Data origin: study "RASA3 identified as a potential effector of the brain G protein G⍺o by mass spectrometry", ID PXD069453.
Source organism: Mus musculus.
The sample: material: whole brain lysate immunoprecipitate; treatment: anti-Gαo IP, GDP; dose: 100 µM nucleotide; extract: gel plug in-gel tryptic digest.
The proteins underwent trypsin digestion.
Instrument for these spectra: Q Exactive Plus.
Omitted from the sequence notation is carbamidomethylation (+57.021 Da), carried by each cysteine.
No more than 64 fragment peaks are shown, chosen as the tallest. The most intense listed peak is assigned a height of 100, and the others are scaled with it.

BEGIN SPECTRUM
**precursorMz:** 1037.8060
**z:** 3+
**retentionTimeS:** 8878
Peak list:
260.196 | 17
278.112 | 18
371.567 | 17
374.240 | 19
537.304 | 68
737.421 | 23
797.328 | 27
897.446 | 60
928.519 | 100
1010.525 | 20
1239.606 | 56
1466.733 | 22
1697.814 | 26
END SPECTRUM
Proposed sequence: VMTCAYAPSGNYVACGGLDNICSIYNLK [fairly confident, 90%]
Formula: C133H207N35O43S4 | Calculated mass: 3110.3970 Da
Peak assignments: 537.30 -> y4; 897.45 -> y7; 1239.61 -> y10; 797.33 -> b7; 1697.81 -> y15; 737.42 -> y6; 1466.73 -> y13; 1010.53 -> y8; 374.24 -> y3; 278.11 -> internal-NY; 260.20 -> y2